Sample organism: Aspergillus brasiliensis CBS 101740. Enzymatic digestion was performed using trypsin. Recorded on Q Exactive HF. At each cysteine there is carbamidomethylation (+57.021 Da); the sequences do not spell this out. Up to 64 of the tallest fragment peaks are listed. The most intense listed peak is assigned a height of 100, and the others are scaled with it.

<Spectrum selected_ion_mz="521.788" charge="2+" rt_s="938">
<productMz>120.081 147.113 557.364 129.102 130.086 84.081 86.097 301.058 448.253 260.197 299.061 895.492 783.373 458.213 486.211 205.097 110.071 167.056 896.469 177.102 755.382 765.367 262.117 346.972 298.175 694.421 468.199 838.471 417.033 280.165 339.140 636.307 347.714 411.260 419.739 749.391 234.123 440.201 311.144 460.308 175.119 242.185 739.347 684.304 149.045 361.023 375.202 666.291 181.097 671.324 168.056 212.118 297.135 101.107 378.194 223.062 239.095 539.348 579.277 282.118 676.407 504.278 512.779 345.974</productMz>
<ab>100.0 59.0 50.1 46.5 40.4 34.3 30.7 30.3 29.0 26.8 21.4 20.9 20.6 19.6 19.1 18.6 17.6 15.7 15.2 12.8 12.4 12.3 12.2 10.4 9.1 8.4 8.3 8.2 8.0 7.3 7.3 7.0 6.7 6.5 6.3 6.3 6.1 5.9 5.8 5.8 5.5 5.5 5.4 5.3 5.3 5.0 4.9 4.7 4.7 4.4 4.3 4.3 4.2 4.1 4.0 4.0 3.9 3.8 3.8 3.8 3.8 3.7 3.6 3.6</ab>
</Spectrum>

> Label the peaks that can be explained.
147.113: y1 +K
260.197: y2 +L
460.308: y4 +TV
557.364: y5 +P
694.421: y6 +H
347.714: y6++
838.471: y8 +GS
419.739: y8++
895.492: y9 +G
448.253: y9++
205.097: b2 +FG
262.117: b3 +G
486.211: b5 +SH
684.304: b7 +PT
783.373: b8 +V
896.469: b9 +L
129.102: y1-H2O
130.086: y1-NH3
242.185: y2-H2O
539.348: y5-H2O
676.407: y6-H2O
468.199: b5-H2O
666.291: b7-H2O
765.367: b8-H2O
177.102: a2
234.123: a3
458.213: a5
755.382: a8
512.779: precursor-H2O++
280.165: int. PTV-H2O
282.118: int. GSH
298.175: int. PTV
339.140: int. GGSH
411.260: int. PTVL
84.081: imm(K-NH3)
86.097: imm(L/I)
101.107: imm(K)
110.071: imm(H)
120.081: imm(F)

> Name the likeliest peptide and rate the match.
FGGSHPTVLK (confidence 0.99)

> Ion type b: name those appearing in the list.
b2, b3, b5, b7, b8 and b9.

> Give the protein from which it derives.
Nephrocystin 3-like N-terminal domain-containing protein (ASPBRDRAFT_211648, A0A1L9U3L0), residues 1255 to 1264.

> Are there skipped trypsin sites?
No site was missed.

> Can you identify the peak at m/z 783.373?
That peak, m/z 783.373, is b8: the first 8 residues (FGGSHPTV), charge 1+.